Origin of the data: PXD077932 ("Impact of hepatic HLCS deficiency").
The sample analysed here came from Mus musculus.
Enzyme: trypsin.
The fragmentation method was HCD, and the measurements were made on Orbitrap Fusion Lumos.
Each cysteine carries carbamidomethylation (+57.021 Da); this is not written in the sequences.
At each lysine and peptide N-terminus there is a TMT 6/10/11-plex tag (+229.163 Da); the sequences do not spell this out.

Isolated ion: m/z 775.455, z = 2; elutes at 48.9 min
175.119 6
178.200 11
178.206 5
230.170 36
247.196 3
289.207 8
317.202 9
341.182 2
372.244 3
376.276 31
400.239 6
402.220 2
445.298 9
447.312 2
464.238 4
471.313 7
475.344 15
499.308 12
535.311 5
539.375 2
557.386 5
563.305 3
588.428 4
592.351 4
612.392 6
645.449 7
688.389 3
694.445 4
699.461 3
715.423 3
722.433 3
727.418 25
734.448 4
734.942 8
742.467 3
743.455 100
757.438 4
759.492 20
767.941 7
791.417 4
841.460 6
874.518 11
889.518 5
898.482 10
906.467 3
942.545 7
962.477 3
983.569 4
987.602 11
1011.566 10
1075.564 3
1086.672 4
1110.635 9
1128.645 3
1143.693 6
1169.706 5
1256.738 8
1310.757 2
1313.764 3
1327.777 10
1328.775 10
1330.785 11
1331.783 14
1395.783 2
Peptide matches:
- SM[Oxidation]VIDNGIVK, probability 0.99
PTMs: oxidation on M2; Calculated mass: 1548.8951 Da; Matched intensity: 66%; Bond coverage: 9 of 9; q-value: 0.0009; Source protein: Peroxiredoxin-5, mitochondrial (Prdx5, P99029)
Matched peaks:
| m/z | ion |
|---|---|
| 230.17 | tag ion |
| 289.21 | a1 |
| 317.20 | b1 |
| 376.28 | y1 |
| 400.24 | b2-CH4SO |
| 464.24 | b2 |
| 475.34 | y2 |
| 499.31 | b3-CH4SO |
| 535.31 | a3 |
| 563.31 | b3 |
| 588.43 | y3 |
| 612.39 | b4-CH4SO |
| 645.45 | y4 |
| 727.42 | b5-CH4SO |
| 742.47 | y5-NH3 |
| 743.46 | prec-CH4SO++ |
| 759.49 | y5 |
| 791.42 | b5 |
| 841.46 | b6-CH4SO |
| 874.52 | y6 |
| 898.48 | b7-CH4SO |
| 962.48 | b7 |
| 987.60 | y7 |
| 1011.57 | b8-CH4SO |
| 1075.56 | b8 |
| 1086.67 | y8 |
| 1110.64 | b9-CH4SO |
| 1169.71 | y9-CH4SO |